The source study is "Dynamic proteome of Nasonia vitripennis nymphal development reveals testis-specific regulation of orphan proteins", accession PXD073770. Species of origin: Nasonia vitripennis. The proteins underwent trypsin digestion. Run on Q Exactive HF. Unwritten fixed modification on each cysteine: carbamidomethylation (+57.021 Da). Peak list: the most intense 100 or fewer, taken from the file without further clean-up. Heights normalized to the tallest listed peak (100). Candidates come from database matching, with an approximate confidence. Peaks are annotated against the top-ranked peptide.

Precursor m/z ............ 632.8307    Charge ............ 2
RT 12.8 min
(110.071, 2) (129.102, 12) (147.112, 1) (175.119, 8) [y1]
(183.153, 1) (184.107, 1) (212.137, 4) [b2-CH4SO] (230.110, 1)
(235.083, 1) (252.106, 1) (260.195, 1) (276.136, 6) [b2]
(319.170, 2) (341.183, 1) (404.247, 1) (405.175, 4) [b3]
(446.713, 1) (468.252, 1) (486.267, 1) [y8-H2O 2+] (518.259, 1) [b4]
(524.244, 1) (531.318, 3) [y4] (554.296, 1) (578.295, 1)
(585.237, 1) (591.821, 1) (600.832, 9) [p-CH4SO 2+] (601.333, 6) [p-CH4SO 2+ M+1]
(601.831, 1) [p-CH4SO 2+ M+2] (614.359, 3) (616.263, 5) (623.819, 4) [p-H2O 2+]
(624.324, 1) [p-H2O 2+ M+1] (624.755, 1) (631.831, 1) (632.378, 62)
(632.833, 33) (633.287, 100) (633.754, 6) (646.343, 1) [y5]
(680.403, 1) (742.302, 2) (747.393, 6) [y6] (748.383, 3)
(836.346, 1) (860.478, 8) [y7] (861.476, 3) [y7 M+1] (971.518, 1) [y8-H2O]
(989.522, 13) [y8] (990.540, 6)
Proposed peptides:
* M(ox)KELTDVKER (high)
Formula: C52H93N15O19S
Precursor mass error: -1.9 ppm
Matched intensity: 24%
Bonds covered: 6 of 9
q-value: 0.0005
Observed mass: 1263.647 Da